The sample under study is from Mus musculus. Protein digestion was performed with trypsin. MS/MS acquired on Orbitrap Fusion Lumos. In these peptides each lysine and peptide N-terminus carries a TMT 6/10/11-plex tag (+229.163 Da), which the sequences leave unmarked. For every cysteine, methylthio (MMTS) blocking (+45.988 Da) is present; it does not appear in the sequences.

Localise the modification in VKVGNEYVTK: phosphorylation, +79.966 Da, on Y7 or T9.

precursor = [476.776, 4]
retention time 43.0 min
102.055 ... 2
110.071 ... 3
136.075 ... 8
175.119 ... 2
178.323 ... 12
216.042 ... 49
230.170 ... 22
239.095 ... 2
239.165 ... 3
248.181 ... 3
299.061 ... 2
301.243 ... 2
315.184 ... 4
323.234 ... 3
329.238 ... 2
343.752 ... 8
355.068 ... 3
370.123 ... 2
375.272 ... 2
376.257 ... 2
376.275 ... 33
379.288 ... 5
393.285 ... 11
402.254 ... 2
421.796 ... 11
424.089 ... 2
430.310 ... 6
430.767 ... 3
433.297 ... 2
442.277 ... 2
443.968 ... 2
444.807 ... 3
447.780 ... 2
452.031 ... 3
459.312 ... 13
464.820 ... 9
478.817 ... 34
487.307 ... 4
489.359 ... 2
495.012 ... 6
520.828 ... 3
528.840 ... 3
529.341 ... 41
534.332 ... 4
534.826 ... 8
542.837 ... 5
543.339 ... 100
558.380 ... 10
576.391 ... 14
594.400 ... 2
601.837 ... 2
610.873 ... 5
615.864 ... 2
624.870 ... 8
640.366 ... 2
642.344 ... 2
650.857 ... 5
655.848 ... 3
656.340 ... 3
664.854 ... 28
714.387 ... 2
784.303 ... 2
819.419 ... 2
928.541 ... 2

Fits Y7, not T9: y2++ at 239.165, y3 at 576.391 and b7++ at 664.854. The site of modification is Y7; the peptide is VKVGNEY[+79.9663]VTK.

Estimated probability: 0.85
Alternative assignments: VKVGNEYVT[+79.9663]K	0.10
Assignments (best match):
376.28  y1
239.17  y2++
576.39  y3
819.42  y4
329.24  b1
343.75  b2++
393.29  b3++
421.80  b4++
478.82  b5++
543.34  b6++
664.85  b7++
714.39  b8++
459.31  y2-H2O
558.38  y3-H2O
534.33  b6-H2O++
534.83  b6-NH3++
655.85  b7-H2O++
656.34  b7-NH3++
301.24  a1
102.06  immonium E
136.08  immonium Y
216.04  immonium Y(ph)
230.17  tag ion